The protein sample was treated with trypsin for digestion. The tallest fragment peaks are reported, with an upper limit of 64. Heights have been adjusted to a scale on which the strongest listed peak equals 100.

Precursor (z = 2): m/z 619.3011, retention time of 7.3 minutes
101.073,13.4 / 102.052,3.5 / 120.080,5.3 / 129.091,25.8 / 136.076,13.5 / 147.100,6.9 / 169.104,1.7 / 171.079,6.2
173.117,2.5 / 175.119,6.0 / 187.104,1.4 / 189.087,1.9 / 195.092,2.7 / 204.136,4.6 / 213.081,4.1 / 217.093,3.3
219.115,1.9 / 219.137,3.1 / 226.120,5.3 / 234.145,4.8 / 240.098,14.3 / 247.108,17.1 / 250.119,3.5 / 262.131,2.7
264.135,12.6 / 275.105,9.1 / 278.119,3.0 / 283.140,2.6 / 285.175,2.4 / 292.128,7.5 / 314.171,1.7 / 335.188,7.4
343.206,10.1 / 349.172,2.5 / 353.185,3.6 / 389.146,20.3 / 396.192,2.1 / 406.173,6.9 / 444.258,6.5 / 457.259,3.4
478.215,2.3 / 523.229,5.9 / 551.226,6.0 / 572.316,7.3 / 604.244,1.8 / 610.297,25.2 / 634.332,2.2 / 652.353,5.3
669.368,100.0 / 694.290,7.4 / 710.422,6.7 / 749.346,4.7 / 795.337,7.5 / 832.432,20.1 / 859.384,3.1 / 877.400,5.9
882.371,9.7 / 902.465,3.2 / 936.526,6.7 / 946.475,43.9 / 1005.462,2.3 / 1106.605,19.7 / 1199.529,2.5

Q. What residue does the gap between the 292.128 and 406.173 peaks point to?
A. That is a gap of 114.045, so it matches asparagine (N) (residue mass 114.043).

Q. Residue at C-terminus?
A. Arginine, written R.

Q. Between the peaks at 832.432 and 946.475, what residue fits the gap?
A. Gap of 114.043 observed, consistent with residue mass 114.043 for asparagine (N).

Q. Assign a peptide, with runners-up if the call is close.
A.
1. QYNYPQTPAR (confidence 99%)

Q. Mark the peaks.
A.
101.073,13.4 [unknown] / 102.052,3.5 [unknown] / 120.080,5.3 [unknown] / 129.091,25.8 [unknown] / 136.076,13.5 [imm. Y] / 147.100,6.9 [unknown] / 169.104,1.7 [unknown] / 171.079,6.2 [unknown]
173.117,2.5 [unknown] / 175.119,6.0 [y1] / 187.104,1.4 [unknown] / 189.087,1.9 [unknown] / 195.092,2.7 [unknown] / 204.136,4.6 [unknown] / 213.081,4.1 [unknown] / 217.093,3.3 [unknown]
219.115,1.9 [unknown] / 219.137,3.1 [unknown] / 226.120,5.3 [PQ internal] / 234.145,4.8 [unknown] / 240.098,14.3 [unknown] / 247.108,17.1 [unknown] / 250.119,3.5 [unknown] / 262.131,2.7 [unknown]
264.135,12.6 [a2] / 275.105,9.1 [b2-NH3] / 278.119,3.0 [unknown] / 283.140,2.6 [unknown] / 285.175,2.4 [unknown] / 292.128,7.5 [b2] / 314.171,1.7 [unknown] / 335.188,7.4 [y6^2]
343.206,10.1 [y3] / 349.172,2.5 [unknown] / 353.185,3.6 [unknown] / 389.146,20.3 [b3-NH3] / 396.192,2.1 [unknown] / 406.173,6.9 [b3] / 444.258,6.5 [y4] / 457.259,3.4 [unknown]
478.215,2.3 [unknown] / 523.229,5.9 [unknown] / 551.226,6.0 [b4-H2O] / 572.316,7.3 [y5] / 604.244,1.8 [unknown] / 610.297,25.2 [precursor-H2O^2] / 634.332,2.2 [unknown] / 652.353,5.3 [unknown]
669.368,100.0 [y6] / 694.290,7.4 [unknown] / 710.422,6.7 [unknown] / 749.346,4.7 [unknown] / 795.337,7.5 [unknown] / 832.432,20.1 [y7] / 859.384,3.1 [unknown] / 877.400,5.9 [unknown]
882.371,9.7 [unknown] / 902.465,3.2 [unknown] / 936.526,6.7 [unknown] / 946.475,43.9 [y8] / 1005.462,2.3 [unknown] / 1106.605,19.7 [unknown] / 1199.529,2.5 [unknown]

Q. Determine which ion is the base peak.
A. The m/z 669.368 peak is y6, meaning the last 6 residues (PQTPAR), charge 1+.

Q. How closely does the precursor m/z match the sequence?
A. Error -0.9 ppm vs. calculated m/z 619.3016.

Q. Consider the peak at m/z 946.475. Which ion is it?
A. m/z 946.475 is assigned as y8, that is, the last 8 residues (NYPQTPAR), charge 1+.